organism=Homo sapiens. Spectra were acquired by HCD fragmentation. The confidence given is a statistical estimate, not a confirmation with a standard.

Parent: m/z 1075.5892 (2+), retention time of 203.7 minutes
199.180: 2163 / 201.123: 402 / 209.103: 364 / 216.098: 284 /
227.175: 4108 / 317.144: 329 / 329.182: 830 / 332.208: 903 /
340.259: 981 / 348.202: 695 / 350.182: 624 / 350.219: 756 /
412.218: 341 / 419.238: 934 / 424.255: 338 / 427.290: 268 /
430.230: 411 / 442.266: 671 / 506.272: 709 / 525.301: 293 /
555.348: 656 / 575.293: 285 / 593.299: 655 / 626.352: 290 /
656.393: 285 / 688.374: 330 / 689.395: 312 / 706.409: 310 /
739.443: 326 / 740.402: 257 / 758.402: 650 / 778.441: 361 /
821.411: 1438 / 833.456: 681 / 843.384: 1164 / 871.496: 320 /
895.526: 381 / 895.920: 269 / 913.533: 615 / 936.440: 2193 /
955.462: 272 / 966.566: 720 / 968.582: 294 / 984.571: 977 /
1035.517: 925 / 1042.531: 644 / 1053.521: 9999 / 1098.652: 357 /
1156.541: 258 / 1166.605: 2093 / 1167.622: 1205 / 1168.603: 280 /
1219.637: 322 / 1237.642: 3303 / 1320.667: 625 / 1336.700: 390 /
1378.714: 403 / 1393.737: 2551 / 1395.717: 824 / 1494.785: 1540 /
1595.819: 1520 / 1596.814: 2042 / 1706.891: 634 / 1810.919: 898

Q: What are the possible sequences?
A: ILLSQTTGVAIPLHASSLDDV
Estimated probability: 99%

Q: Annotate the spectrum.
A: y10 at 1053.52 | b2 at 227.18 | y12 at 1237.64 | y14 at 1393.74 | a2 at 199.18 | y11 at 1166.61 | y16 M+1 at 1596.81 | y15 at 1494.79 | y16 at 1595.82 | y8 at 843.38 | b3 at 340.26 | b10 at 984.57 | PLHA internal at 419.24 | y10-18 at 1035.52 | y18 at 1810.92 | LSQ internal at 329.18 | b10-18 at 966.57 | PLHAS internal at 506.27 | PLH internal at 348.20 | LLSQ internal at 442.27 | b5 at 555.35 | b9 at 913.53 | LSQT internal at 430.23 | LS internal at 201.12 | y13 at 1336.70 | b9-18 at 895.53 | HA internal at 209.10 | SQT internal at 317.14 | y12-18 at 1219.64 | b6 at 656.39 | SQ internal at 216.10 | b4 at 427.29

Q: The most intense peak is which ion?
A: The identity of the m/z 1053.521 peak is y10: the last 10 residues (PLHASSLDDV), charge 1+.